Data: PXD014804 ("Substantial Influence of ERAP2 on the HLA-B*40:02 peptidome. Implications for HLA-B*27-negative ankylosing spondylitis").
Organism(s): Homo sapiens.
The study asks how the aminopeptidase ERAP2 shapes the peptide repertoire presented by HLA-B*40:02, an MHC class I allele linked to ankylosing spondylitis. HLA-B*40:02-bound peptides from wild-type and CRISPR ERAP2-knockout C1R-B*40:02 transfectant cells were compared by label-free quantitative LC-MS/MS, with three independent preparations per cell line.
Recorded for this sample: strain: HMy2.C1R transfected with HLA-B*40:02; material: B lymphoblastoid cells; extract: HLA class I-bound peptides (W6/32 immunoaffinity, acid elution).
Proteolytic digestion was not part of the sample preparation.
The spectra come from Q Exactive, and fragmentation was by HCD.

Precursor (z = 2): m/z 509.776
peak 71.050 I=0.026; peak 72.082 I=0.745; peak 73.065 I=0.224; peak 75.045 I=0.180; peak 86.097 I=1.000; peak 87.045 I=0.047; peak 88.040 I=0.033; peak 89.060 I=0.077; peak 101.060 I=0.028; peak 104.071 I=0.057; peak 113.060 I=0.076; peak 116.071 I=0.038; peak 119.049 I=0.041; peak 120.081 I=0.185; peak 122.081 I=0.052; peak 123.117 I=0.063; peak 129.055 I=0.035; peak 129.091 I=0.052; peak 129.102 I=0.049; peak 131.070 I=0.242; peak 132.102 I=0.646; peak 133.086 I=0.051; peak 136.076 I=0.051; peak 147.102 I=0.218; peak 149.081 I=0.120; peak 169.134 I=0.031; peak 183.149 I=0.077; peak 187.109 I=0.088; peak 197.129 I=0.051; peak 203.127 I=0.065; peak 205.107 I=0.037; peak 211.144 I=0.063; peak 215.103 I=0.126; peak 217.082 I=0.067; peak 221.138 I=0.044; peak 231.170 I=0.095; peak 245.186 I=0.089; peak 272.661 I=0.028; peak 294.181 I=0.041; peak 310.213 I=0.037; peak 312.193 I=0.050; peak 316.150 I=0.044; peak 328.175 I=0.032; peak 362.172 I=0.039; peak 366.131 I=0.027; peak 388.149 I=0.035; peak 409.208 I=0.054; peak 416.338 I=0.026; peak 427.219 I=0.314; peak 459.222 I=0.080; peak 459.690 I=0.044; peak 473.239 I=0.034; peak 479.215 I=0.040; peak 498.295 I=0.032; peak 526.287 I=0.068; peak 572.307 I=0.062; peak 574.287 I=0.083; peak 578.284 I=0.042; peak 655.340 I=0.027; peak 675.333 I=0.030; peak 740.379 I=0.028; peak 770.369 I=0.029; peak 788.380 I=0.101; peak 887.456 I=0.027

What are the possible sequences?
VDFPITDVL
Confidence: almost certain, 99%

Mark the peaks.
mz,ion
72.08,Imm-V
86.10,Imm-L/I
88.04,Imm-D
120.08,Imm-F
132.10,y1
183.15,int. PI-CO
187.11,a2
211.14,int. PI
215.10,b2
217.08,int. TD
231.17,y2
294.18,int. PIT-H2O
312.19,int. PIT
316.15,int. TDV
362.17,b3
427.22,int. PITD
459.22,b4
473.24,int. DFPI
526.29,int. PITDV
572.31,b5
655.34,b6-H2O
770.37,b7-H2O
788.38,b7
887.46,b8

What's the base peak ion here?
What appears at m/z 86.097 is Imm-L/I, namely the immonium ion of leucine or isoleucine.

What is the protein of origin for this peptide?
Activating signal cointegrator 1 complex subunit 3 (ASCC3, Q8N3C0), residues 1676 to 1684.

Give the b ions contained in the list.
b2, b3, b4, b5, b7 and b8.